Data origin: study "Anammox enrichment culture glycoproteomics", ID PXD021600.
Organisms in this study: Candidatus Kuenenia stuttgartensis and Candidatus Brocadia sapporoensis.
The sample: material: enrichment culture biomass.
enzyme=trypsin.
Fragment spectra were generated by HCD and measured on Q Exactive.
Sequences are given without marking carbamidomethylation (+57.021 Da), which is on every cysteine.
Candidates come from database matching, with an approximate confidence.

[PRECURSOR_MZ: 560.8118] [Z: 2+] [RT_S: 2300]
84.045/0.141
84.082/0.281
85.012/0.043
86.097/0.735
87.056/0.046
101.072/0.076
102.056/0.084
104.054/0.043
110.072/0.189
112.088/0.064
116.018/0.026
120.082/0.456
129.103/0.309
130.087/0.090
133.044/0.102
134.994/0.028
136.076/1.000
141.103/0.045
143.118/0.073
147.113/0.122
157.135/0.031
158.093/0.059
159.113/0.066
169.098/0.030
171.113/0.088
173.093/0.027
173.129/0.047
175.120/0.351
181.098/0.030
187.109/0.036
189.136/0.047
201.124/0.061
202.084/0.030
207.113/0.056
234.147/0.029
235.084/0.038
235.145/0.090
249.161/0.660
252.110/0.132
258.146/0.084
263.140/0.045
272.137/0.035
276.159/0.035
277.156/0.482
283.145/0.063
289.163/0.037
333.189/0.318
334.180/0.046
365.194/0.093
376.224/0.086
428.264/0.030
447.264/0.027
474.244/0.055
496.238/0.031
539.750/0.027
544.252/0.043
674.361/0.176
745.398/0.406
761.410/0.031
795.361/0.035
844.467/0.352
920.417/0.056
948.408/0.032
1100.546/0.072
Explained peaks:
  86.10 L/I immonium
  87.06 N immonium
  112.09 R-17 immonium
  136.08 Y immonium
  143.12 int(VA-28)
  158.09 y1-17
  171.11 int(VA)
  173.13 int(IS-28)
  175.12 y1
  201.12 int(IS)
  202.08 int(SN)
  235.15 int(YV-28)
  249.16 a2
  263.14 int(YV)
  272.14 y2-17
  277.16 b2
  289.16 y2
  334.18 int(YVA)
  376.22 b3
  447.26 b4
  474.24 y4
  544.25 y5-17
  674.36 y6
  745.40 y7
  844.47 y8
Peptide call: LYVAISNANR (confidence 99%)
Modified residues: none; Elemental formula: C49H81N15O15; Precursor error: +4.8 ppm; Explained intensity: 60%; Bonds covered: 6 of 9; Observed mass: 1119.609 Da